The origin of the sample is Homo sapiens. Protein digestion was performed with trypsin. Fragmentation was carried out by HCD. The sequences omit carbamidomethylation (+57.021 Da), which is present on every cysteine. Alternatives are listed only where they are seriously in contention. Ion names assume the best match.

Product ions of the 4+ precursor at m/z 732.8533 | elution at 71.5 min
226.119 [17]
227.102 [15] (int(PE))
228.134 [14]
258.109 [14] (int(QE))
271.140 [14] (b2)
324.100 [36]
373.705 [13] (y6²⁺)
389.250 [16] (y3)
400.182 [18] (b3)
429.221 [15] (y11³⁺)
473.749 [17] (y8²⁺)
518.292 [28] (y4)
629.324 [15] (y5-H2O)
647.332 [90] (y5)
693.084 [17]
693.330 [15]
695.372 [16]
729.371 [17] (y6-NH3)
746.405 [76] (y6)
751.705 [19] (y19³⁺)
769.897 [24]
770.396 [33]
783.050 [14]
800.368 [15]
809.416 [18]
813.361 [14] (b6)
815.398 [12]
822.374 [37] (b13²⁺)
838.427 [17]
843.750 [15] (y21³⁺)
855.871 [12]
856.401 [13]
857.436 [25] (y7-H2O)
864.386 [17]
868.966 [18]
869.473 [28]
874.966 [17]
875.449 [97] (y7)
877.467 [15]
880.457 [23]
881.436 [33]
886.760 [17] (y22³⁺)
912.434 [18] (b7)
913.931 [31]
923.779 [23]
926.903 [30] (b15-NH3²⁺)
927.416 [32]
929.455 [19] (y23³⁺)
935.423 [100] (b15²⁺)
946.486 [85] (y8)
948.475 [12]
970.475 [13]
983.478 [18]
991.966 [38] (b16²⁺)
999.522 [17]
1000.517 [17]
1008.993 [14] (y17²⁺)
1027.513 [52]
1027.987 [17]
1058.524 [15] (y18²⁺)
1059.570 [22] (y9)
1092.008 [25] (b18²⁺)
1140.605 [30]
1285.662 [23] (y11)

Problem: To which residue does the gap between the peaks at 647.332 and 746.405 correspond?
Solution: Taking the difference yields 99.073, in agreement with valine (V), residue mass 99.068.

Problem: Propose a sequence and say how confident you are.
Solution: [Carbamyl]-VQEFEHVNGRWSMPELAEVEENKK (very strong)

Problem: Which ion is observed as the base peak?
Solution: The peak at m/z 935.423 is b15²⁺: the first 15 residues (VQEFEHVNGRWSMPE), charge 2+.

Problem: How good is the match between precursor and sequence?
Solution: m/z calculated: 732.8541. Resulting error: -1.1 ppm.

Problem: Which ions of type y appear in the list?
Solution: y3, y4, y5, y6, y7, y8, y9, y11, y17, y18, y19, y21, y22 and y23.

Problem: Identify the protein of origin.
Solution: Chromodomain-helicase-DNA-binding protein 4 (CHD4, Q14839), residues 1506 to 1529.